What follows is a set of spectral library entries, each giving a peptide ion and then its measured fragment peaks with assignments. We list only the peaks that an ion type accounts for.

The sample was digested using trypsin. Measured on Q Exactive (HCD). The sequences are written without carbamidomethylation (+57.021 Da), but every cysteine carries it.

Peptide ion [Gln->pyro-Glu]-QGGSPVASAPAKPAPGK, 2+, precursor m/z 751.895
1202.611[13.1] <b14>
1113.575[100.0] <b13-H2O>
994.564[58.5] <y11>
923.527[38.5] <y10>
836.498[20.4] <y9>
765.458[60.7] <y8>
742.889[30.7] <precursor-H2O++>
720.324[9.3] <b9-H2O>
649.285[7.3] <b8-H2O>
595.846[28.6] <y13++>
580.271[29.5] <b7>
509.234[44.7] <b6>
497.786[10.5] <y11++>
481.239[37.3] <a6>
469.277[32.9] <y5>
410.167[16.4] <b5>
392.154[18.2] <b5-H2O>
382.169[9.9] <a5>
355.195[6.9] <y4-NH3>
341.180[6.7] <int GSPV>
327.165[21.8] <int ASAP>
313.113[6.7] <b4>
301.185[35.4] <y3>
297.191[14.0] <int PAK>
256.128[6.5] <int SAP>
230.112[33.5] <int ASA>
212.102[26.8] <int ASA-H2O>
147.112[8.7] <y1>
129.102[11.9] <y1-H2O>
Chance of being right: 0.90

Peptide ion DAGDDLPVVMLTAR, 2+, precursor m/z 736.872
1286.673[3.3] <y12>
1229.653[2.5] <y11>
1114.625[6.7] <y10>
999.599[7.3] <y9>
886.514[100.0] <y8>
869.487[1.4] <y8-NH3>
789.458[6.8] <y7>
727.861[1.3] <precursor-H2O++>
690.394[8.7] <y6>
591.327[10.1] <y5>
587.228[9.9] <b6>
569.217[4.4] <b6-H2O>
559.234[6.6] <a6>
474.145[13.4] <b5>
460.286[5.5] <y4>
456.133[8.0] <b5-H2O>
443.761[5.8] <y8++>
401.162[1.3] <int GDDL>
359.118[11.0] <b4>
347.202[4.4] <y3>
344.144[4.3] <int DDL>
341.108[2.5] <b4-H2O>
296.196[2.0] <int PVV>
288.082[8.7] <int GDD>
286.175[1.1] <int LTA>
268.164[2.8] <int LTA-H2O>
246.156[2.0] <y2>
244.092[6.5] <b3>
229.117[3.5] <int DL>
211.144[1.7] <int LP>
201.123[4.2] <int DL-CO>
197.128[3.3] <int PV>
187.071[13.9] <b2>
183.149[1.6] <int LP-CO>
175.118[8.0] <y1>
173.055[1.5] <int GD>
169.133[2.7] <int PV-CO>
159.076[11.0] <a2>
Chance of being right: 0.99

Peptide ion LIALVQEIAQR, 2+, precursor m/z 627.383
1027.583[85.5] <y9>
956.551[32.3] <y8>
843.465[63.8] <y7>
744.397[78.6] <y6>
616.339[26.0] <y5>
487.297[20.4] <y4>
411.297[11.7] <b4>
397.279[13.7] <int IALV>
383.302[11.3] <a4>
374.212[22.9] <y3>
313.186[8.5] <int IAQ>
303.177[11.3] <y2>
298.211[74.7] <b3>
284.195[11.9] <int ALV>
227.174[63.1] <b2>
199.180[100.0] <a2>
175.118[50.2] <y1>
102.055[24.7] <immonium E>
101.071[22.9] <immonium Q>
Chance of being right: 0.99